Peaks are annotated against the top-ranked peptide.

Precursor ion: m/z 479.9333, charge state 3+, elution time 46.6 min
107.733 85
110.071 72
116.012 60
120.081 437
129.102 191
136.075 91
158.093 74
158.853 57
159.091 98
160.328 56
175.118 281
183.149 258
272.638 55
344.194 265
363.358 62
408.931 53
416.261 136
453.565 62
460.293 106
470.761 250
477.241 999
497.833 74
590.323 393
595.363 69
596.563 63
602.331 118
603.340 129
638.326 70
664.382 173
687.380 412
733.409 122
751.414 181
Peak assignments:
120.081,Imm-F
158.093,y1-NH3+
175.118,y1+
344.194,y6++
460.293,b4+
477.241,y4+
590.323,y5+
664.382,b6+
687.380,y6+
733.409,b7-H2O+
751.414,b7+
Rank 1: KFAIFGSPISQSR [near certain, 99%]
Mods: none
Precursor error: +0.3 ppm
Backbone bonds with an ion: 6 of 12
Species: Aspergillus brasiliensis
Precursor neutral mass: 1436.778 Da
Order taken from the database: K1-I4, F5-G6, S10-S12

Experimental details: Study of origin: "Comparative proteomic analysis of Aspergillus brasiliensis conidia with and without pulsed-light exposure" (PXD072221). The sample under study is from Aspergillus brasiliensis CBS 101740. Enzymatic digestion was performed using trypsin. Measurements were performed with Q Exactive HF as the instrument.